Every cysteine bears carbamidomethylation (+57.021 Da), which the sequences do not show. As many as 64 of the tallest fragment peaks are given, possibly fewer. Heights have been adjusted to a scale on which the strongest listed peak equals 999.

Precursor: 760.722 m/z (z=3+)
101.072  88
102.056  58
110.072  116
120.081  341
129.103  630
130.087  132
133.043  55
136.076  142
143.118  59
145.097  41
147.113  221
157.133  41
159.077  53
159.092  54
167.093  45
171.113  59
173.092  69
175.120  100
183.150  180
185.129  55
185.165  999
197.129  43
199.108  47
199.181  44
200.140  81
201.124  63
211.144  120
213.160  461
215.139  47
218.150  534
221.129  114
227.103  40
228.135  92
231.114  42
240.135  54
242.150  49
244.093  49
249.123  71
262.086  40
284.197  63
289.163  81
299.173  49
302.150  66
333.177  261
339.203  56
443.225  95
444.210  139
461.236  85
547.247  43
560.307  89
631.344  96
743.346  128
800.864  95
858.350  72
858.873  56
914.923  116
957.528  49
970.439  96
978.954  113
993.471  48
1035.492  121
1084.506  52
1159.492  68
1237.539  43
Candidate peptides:
* VIATFTCSGEKEVNLAVQN[Deamidated]AK - 90%
Modifications: deamidation on N19; Calculated mass: 2279.1467 Da; Observed mass: 2279.144 Da; Order not fixed by the main ion series: V1-I2, T4-L15
Ion assignments:
y1 147.113
y2 218.150
y3 333.177
y3++ 167.093
y4 461.236
y5 560.307
y6 631.344
b2 213.160
b3 284.197
y1-H2O 129.103
y1-NH3 130.087
y2-H2O 200.140
y2-NH3 201.124
y4-H2O 443.225
y4-NH3 444.210
a2 185.165
internal AV-CO 143.118
internal AT-CO 145.097
internal IA-CO 157.133
internal AV 171.113
internal AT 173.092
internal IA 185.129
internal TF-CO 221.129
internal NL 228.135
internal TF-H2O 231.114
internal QN[Deamidated] 244.093
internal TF 249.123
internal TC 262.086
internal NLA 299.173
imm. Q 101.072
imm. E 102.056
imm. F 120.081
imm. C(cam) 133.043

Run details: The analysed material came from Homo sapiens. Recorded for this sample: material: peripheral blood mononuclear cells; treatment: untreated control; extract: cytoplasmic proteins; method: LC-MS/MS, Q Exactive. Peptides were generated by digestion with trypsin. These are HCD spectra.